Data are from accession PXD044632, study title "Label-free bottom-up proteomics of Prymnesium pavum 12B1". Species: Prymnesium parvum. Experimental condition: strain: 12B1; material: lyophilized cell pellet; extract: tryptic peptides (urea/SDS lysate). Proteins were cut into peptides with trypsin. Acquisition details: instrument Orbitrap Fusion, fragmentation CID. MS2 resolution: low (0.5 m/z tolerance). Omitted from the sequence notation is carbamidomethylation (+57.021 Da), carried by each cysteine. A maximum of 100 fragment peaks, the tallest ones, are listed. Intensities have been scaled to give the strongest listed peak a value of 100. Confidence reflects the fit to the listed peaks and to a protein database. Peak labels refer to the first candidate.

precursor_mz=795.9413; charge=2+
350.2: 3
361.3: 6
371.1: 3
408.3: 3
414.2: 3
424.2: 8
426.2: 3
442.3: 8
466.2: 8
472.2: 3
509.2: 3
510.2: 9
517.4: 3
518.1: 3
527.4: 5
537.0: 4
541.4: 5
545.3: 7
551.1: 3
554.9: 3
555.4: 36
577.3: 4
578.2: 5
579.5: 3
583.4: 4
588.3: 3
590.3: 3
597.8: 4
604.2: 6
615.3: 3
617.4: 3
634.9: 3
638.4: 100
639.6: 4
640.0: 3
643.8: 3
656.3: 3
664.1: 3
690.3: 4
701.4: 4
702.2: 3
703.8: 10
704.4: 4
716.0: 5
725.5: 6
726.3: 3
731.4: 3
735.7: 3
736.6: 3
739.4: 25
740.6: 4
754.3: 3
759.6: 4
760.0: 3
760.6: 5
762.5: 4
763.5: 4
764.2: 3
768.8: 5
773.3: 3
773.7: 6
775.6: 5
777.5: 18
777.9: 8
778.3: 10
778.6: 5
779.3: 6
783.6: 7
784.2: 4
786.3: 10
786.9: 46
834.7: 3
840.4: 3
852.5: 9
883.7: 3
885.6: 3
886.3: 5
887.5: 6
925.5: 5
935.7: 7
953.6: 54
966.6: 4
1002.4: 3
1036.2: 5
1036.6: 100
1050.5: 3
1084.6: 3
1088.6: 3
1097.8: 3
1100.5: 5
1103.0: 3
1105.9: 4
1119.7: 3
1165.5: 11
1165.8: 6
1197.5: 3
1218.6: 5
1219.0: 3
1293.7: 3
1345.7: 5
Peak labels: 638.4 [y6] | 1036.6 [y10] | 953.6 [b10] | 786.9 [precursor-H2O++] | 555.4 [b6] | 739.4 [b8 or y7] | 1165.5 [y11] | 703.8 [y14++] | 852.5 [y8 or b9] | 527.4 [a6] | 541.4 [y5] | 639.6 [y6 iso1] | 1293.7 [y13] | 1050.5 [b11] | 408.3 [b5-H2O]
Best candidate: LALGAEPSLTPPPATR (confident)
PTMs: none
Theoretical neutral mass: 1589.8777 Da
Error: -6.1 ppm
Intensity explained: 52%
Cleavages seen: 6 of 15
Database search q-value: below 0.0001
Taxon: Prymnesium parvum
Observed mass: 1589.868 Da
Order not fixed by the main ion series: L1-A2, G4-A5, P7-T10, P12-R16